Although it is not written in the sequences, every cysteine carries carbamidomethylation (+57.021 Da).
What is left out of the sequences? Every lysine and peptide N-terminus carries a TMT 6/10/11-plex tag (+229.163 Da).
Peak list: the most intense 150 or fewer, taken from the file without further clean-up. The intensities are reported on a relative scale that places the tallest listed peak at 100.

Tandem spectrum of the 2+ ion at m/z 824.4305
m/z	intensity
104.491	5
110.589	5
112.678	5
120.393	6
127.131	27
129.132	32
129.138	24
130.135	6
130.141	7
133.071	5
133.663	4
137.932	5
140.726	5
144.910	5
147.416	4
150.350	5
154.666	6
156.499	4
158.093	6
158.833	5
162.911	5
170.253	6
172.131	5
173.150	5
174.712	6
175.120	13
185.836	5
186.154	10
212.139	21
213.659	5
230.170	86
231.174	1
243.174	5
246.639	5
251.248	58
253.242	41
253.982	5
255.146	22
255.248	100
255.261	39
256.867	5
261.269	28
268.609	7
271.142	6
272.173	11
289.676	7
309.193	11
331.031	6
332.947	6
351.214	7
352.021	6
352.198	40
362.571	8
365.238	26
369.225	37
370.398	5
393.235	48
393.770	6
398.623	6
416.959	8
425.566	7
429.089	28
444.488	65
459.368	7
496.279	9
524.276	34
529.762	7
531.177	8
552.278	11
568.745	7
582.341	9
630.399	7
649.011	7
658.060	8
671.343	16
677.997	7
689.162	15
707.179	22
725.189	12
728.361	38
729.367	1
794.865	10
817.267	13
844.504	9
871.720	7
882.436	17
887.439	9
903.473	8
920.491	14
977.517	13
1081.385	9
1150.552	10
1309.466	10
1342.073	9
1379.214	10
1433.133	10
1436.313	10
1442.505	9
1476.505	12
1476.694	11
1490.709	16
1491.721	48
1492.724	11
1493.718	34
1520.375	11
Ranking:
1) YMFGPGPSNVPPR (confident, 99%)
Chemical formula: C73[13C]4H115N18[15N]O19S | Calculated monoisotopic mass: 1646.8442 Da | Explained intensity: 36%
Annotation: 127.131 tag reporter; 129.132 tag reporter; 129.138 tag reporter; 130.135 tag reporter; 130.141 tag reporter; 158.093 y1-17; 175.120 y1; 230.170 intact tag; 231.174 intact tag isotope; 255.146 y2-17; 272.173 y2; 351.214 y3-18; 352.198 y3-17; 365.238 a1; 369.225 y3; 393.235 b1; 496.279 a2; 524.276 b2; 552.278 internal PGPSNV; 582.341 y5; 671.343 b3; 728.361 b4; 729.367 b4 isotope; 882.436 b6; 903.473 y9-17; 920.491 y9; 977.517 y10

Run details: This one is from Cyprinodon variegatus. The sample: run type: fraction series; material: liver; sex: male; TMT mix: 5 ethinyl estradiol 100 ng/L pools and 5 solvent control (DMSO) pools; time: 7 days exposure. Digestion was done with trypsin. The mass spectrometer was LTQ Orbitrap Elite.